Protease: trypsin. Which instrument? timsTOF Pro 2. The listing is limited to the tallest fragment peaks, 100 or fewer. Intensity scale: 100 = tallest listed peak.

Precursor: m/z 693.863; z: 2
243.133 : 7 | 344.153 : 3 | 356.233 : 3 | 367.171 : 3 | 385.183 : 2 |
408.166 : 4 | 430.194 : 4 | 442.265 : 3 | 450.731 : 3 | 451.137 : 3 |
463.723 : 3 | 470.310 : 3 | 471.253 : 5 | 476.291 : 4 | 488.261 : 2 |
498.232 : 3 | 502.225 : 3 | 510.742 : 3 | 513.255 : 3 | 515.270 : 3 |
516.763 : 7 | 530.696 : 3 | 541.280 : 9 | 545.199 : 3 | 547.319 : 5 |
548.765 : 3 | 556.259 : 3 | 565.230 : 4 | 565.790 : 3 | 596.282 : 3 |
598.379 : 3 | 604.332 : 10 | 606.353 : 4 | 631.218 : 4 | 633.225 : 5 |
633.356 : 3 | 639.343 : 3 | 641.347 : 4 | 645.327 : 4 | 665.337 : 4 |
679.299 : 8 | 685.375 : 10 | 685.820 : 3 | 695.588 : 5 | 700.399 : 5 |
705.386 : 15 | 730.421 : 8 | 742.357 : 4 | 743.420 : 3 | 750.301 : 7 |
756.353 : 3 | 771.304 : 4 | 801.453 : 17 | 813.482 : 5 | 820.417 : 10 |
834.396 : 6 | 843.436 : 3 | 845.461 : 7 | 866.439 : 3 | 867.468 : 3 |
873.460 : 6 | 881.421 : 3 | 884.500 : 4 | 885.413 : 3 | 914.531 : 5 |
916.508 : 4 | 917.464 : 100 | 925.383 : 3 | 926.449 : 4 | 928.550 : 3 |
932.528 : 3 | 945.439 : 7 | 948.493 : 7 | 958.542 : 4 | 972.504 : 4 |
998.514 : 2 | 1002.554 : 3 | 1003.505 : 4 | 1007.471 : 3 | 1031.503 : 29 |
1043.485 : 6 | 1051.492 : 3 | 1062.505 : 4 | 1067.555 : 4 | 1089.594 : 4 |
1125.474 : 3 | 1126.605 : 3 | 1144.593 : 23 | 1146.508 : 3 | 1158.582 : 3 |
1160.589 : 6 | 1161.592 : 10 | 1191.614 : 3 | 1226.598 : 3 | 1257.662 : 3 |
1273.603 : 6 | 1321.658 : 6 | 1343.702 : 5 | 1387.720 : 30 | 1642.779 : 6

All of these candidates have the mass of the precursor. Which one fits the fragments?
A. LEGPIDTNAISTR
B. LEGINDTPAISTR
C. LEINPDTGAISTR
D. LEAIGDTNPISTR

Final answer: C, LEINPDTGAISTR. Matched b and y ions by option: 4 for A, 4 for B, 8 for C and 3 for D.

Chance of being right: 0.99
Ion assignments: 547.32: y5; 604.33: y6; 705.39: y7; 820.42: y8; 917.46: y9; 1031.50: y10; 1144.59: y11; 243.13: b2